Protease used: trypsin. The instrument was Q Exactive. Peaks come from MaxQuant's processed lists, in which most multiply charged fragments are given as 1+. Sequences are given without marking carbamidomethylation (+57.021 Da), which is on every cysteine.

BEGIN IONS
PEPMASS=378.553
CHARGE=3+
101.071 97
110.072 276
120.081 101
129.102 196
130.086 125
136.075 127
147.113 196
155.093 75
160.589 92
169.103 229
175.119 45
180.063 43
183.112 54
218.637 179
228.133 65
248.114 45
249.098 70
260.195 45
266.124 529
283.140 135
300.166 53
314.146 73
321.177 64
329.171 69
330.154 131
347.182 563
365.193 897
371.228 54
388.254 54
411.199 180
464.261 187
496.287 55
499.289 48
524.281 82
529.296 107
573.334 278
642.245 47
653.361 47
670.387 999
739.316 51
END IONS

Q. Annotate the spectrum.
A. y1 at 147.113 | y2 at 260.195 | y3 at 388.254 | y5 at 573.334 | y6 at 670.387 | b2 at 266.124 | b3 at 365.193 | b4 at 464.261 | y1-H2O at 129.102 | y1-NH3 at 130.086 | y3-NH3 at 371.228 | y4-NH3 at 499.289 | y6-NH3 at 653.361 | b2-H2O at 248.114 | b2-NH3 at 249.098 | b3-H2O at 347.182 | int(QV) at 228.133 | int(PGQ) at 283.140 | int(GQQ) at 314.146 | int(PGQQ) at 411.199 | int(PGQQL) at 524.281 | immonium Q at 101.071 | immonium H at 110.072

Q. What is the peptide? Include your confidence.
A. HQVVPGQQLK
Estimated confidence: very strong

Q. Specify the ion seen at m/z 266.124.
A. m/z 266.124 is assigned as b2, that is, the first 2 residues (HQ), charge 1+.